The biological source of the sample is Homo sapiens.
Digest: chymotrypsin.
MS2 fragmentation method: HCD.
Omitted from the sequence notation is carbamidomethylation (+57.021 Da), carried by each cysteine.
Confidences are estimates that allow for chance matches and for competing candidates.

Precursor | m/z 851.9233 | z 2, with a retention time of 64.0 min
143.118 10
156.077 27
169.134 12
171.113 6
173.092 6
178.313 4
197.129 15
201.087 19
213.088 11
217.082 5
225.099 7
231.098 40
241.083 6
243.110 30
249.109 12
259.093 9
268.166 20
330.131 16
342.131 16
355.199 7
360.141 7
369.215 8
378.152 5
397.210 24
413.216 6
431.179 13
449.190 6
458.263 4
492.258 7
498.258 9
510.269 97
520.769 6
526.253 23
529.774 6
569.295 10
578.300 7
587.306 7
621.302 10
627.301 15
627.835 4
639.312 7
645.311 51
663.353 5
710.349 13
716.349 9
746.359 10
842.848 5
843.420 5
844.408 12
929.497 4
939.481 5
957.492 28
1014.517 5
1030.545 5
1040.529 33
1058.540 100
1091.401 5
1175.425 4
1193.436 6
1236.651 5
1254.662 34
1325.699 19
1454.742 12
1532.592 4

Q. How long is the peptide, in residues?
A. It has 15 residues.

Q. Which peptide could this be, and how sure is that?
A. KSELEEQLTPVAEET, 0.99

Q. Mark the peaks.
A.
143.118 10 int. VA-28
156.077 27 ?
169.134 12 int. PV-28
171.113 6 int. VA
173.092 6 int. AE-28
178.313 4 ?
197.129 15 int. PV
201.087 19 int. AE
213.088 11 ?
217.082 5 int. SE
225.099 7 ?
231.098 40 y2-18
241.083 6 int. EE-18
243.110 30 ?
249.109 12 y2
259.093 9 int. EE
268.166 20 int. PVA
330.131 16 int. AEE
342.131 16 ?
355.199 7 ?
360.141 7 y3-18
369.215 8 int. TPVA
378.152 5 y3
397.210 24 int. PVAE
413.216 6 ?
431.179 13 y4-18
449.190 6 y4
458.263 4 b4
492.258 7 ?
498.258 9 ?
510.269 97 ?
520.769 6 b9-18^2+
526.253 23 int. PVAEE
529.774 6 b9^2+
569.295 10 b5-18
578.300 7 b10^2+
587.306 7 b5
621.302 10 ?
627.301 15 y6-18
627.835 4 b11^2+
639.312 7 ?
645.311 51 y6
663.353 5 b12^2+
710.349 13 ?
716.349 9 b6
746.359 10 y7
842.848 5 ?
843.420 5 precursor-17^2+
844.408 12 b7
929.497 4 a8
939.481 5 b8-18
957.492 28 b8
1014.517 5 ?
1030.545 5 a9
1040.529 33 b9-18
1058.540 100 b9
1091.401 5 ?
1175.425 4 ?
1193.436 6 ?
1236.651 5 b11-18
1254.662 34 b11
1325.699 19 b12
1454.742 12 b13
1532.592 4 ?